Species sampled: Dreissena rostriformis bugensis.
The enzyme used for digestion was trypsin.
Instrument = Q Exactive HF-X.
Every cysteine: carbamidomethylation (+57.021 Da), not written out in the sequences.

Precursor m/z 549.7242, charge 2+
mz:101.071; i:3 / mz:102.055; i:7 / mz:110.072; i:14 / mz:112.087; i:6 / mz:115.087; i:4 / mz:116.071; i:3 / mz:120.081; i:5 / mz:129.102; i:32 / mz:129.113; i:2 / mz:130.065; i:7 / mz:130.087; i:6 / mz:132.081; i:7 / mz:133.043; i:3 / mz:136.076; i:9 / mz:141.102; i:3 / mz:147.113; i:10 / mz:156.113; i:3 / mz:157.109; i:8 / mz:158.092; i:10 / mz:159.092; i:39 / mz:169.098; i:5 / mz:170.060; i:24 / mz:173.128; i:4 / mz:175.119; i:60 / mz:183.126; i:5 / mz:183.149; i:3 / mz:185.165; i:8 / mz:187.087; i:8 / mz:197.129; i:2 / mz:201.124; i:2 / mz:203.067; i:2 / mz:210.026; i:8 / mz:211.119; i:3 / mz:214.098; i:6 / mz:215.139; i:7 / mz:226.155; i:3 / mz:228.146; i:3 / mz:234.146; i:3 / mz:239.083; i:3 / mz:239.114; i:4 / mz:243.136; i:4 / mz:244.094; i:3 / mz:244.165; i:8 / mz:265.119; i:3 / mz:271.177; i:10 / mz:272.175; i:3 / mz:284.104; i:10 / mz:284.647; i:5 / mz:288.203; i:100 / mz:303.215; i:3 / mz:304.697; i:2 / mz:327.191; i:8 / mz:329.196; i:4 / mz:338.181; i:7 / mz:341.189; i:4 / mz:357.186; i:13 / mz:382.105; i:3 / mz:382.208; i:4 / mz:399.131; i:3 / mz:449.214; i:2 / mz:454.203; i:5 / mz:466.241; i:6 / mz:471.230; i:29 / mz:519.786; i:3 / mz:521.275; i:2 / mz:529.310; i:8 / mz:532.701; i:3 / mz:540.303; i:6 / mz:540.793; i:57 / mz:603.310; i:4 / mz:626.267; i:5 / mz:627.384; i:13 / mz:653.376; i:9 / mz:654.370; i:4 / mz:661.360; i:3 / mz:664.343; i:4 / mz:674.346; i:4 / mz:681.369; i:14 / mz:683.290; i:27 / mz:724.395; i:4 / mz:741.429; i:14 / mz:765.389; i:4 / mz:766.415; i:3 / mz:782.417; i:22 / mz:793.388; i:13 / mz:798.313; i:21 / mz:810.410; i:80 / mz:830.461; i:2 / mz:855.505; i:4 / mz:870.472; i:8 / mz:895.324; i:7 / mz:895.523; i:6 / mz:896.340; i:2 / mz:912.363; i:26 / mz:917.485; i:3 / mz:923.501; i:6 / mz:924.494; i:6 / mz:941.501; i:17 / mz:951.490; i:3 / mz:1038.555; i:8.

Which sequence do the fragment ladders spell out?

The precursor is at m/z 549.7242, its charge is 2+, and its neutral mass is 1097.434 Da.

y ions in order from the C-terminus, measured from water plus a proton (19.018):
y1 175.119: +156.101 = R
y2 338.181: +163.062 = Y
y3 466.241: +128.060 = Q
y4 626.267: +160.026 = C(+57.02)
y5 683.290: +57.023 = G
y6 798.313: +115.023 = D
y7 912.363: +114.050 = N
Remainder from the last y ion to MH+: 186.08 = W

Matched peptide: WNDGCQYR. Calculated mass: 1097.435 Da.

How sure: 99%
Fragment annotation: 175.119 (y1) | 338.181 (y2) | 466.241 (y3) | 626.267 (y4) | 683.290 (y5) | 798.313 (y6) | 912.363 (y7) | 157.109 (y1-18) | 158.092 (y1-17) | 449.214 (y3-17) | 895.324 (y7-17) | 284.104 (b2-17) | 399.131 (b3-17) | 101.071 (immonium Q) | 112.087 (immonium R-17) | 129.113 (immonium R) | 133.043 (immonium C(cam)) | 136.076 (immonium Y) | 159.092 (immonium W)